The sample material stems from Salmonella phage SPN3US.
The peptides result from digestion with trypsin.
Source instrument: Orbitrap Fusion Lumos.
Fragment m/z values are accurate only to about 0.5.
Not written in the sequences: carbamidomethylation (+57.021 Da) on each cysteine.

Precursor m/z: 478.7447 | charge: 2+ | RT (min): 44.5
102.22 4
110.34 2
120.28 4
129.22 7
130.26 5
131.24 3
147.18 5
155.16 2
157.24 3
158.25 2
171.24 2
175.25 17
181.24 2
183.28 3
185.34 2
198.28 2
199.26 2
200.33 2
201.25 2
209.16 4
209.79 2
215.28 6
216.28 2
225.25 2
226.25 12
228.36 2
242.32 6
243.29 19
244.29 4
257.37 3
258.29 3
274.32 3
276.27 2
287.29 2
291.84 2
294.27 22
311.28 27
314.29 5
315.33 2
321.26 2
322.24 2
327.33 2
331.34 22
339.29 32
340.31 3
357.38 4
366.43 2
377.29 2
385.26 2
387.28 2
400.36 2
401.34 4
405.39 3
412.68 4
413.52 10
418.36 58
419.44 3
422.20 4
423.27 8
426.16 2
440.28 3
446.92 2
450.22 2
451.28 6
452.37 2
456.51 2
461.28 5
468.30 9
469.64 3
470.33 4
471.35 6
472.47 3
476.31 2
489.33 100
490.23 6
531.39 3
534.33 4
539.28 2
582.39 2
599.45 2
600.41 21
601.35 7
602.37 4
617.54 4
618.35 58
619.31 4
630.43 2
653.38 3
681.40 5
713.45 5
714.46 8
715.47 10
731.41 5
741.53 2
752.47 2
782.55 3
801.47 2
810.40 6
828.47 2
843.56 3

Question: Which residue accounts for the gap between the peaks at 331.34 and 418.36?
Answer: The gap comes to 87.02. The residue that fits is serine (S), residue mass 87.03.

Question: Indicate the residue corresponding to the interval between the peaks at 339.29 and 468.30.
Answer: Here the gap is 129.01, a match for glutamate (E) with its residue mass of 129.04.

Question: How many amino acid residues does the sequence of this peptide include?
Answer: 9 residues.

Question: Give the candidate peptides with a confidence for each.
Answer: (pyro)-QNLEASGVR [confident]

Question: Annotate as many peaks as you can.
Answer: 489.33 y5; 418.36 y4; 618.35 y6; 339.29 b3; 311.28 a3; 331.34 y3; 600.41 y6-H2O; 175.25 y1; 226.25 b2; 468.30 b4; 714.46 y7-NH3; 423.27 y8^2+; 490.23 y5 13C; 471.35 y5-H2O; 451.28 b4-NH3; 314.29 y3-NH3; 619.31 y6 13C; 401.34 y4-NH3; 209.16 b2-NH3; 274.32 y2; 157.24 y1-H2O; 782.55 b8; 419.44 y4 13C; 198.28 a2; 452.37 b4-NH3 13C